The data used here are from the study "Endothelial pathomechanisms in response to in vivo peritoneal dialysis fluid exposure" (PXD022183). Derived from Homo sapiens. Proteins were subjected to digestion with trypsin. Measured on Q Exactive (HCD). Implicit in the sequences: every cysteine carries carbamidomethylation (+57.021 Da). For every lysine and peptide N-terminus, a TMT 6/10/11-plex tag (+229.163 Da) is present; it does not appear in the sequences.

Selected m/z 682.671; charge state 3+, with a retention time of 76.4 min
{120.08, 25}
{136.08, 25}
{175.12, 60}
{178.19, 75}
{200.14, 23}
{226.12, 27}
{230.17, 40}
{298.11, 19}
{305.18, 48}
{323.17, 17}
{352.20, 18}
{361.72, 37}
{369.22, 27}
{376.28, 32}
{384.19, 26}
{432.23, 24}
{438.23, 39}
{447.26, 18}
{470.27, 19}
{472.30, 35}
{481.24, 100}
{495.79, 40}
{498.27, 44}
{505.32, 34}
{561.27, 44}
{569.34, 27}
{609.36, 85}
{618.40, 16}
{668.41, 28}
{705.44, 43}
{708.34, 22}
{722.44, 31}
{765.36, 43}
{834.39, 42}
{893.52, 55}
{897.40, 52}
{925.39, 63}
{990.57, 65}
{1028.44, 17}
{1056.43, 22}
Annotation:
y1: 175.12
y3: 369.22
y4: 470.27
y5: 569.34
y6: 668.41
y8: 893.52
y8++: 447.26
y9: 990.57
y9++: 495.79
b2: 432.23
b3: 561.27
b4: 708.34
b5: 765.36
b6: 925.39
b7: 1056.43
y3-NH3: 352.20
a6: 897.40
a7: 1028.44
int. PPQ: 323.17
imm F: 120.08
whole tag: 230.17
Match: SDEFGCMPPQVVTPPR, probability 99%
Calculated monoisotopic mass: 2044.9913 Da
Intensity explained: 48%
Cleavages seen: 12 of 15
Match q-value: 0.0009
Organism: Homo sapiens
Precursor neutral mass: 2044.991 Da
Residues whose order the peaks leave open: S1-D2, P9-Q10